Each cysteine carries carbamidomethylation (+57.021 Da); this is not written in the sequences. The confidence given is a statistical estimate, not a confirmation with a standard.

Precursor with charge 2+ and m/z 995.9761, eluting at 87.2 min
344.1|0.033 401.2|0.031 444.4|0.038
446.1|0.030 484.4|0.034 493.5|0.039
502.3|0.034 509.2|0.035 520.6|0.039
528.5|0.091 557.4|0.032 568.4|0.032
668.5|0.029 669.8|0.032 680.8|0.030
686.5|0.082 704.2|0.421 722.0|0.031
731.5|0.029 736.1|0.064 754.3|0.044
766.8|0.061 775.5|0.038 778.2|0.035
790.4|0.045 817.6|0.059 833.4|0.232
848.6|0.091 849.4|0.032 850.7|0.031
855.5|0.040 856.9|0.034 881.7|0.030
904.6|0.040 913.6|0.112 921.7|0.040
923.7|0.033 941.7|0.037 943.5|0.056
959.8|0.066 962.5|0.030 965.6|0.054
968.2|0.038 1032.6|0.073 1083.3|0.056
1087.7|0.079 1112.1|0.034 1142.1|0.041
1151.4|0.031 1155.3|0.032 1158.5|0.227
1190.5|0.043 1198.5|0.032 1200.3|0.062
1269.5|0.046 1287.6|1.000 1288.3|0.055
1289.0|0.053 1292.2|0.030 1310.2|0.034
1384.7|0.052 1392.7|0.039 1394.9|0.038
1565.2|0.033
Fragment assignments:
- y7, 704.2
- y8 +E, 833.4
- y10 +QA, 1032.6
- b7, 731.5
- b10 +DIQ, 1087.7
- b11 +A, 1158.5
- b12 +E, 1287.6
- b13 +P, 1384.7
- y4-18, 401.2
- y5-18, 502.3
- y7-18, 686.5
- b12-18, 1269.5
- b18-18^2, 913.6
Top hit: [Acetyl]-SVDTAKSDIQAEPSTGTLE (firm)
PTMs: acetylation on the N-terminus | Formula: C82H135N21O36 | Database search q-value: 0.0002 | Protein: Uncharacterized protein C16H5.12c (SPBC16H5.12c, O42947) | Position in protein: 2-20 | Organism: Schizosaccharomyces pombe | Observed mass: 1989.938 Da

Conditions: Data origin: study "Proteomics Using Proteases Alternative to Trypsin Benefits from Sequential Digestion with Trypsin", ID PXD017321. The sample was prepared from Schizosaccharomyces pombe OY26. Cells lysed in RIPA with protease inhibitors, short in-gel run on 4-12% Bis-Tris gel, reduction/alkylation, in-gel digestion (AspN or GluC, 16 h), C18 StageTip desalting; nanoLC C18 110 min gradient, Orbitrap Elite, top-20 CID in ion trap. Experimental condition: strain: oy26; material: whole cell lysate; extract: in-gel digest with GluC. Proteolysis: Glu-C. MS/MS on LTQ Orbitrap Elite, fragmentation by CID. MS2 resolution: low (0.5 m/z tolerance).